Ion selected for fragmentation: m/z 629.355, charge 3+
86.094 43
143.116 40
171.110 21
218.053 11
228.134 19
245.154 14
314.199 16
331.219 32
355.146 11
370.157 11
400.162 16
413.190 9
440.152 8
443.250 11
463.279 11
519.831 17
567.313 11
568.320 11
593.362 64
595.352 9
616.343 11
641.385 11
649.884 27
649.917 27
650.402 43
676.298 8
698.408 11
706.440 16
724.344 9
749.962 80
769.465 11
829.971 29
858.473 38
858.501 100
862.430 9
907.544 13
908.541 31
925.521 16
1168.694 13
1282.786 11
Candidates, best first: {"GLGC[Carbamidomethyl]SLLFIPLGLVDRR": 0.99}
Mods: carbamidomethylation on C4
Molecular formula: C85H144N24O22S
Theoretical neutral mass: 1885.0608 Da
Bonds covered: 8 of 16
Organism: Homo sapiens
Precursor neutral mass: 1885.043 Da
Order taken from the database: G1-L2, P10-D15
Ions assigned:
  331.219 y2
  463.279 y8²⁺
  519.831 y9²⁺
  593.362 y10²⁺
  706.440 y12²⁺
  749.962 y13²⁺
  829.971 y14²⁺
  858.473 y15²⁺
  171.110 b2
  228.134 b3
  314.199 y2-NH3
  641.385 y5-NH3
  698.408 y6-NH3
  907.544 y8-H2O
  908.541 y8-NH3
  1168.694 y10-NH3
  370.157 b4-H2O
  143.116 a2
  86.094 immonium L/I

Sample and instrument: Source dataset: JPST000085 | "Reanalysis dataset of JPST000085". Source organism: Homo sapiens. Recorded for this sample: strain: 585A1 induced pluripotent stem cell line; material: cells. Proteolytic enzyme: trypsin. MS used: TripleTOF 5600.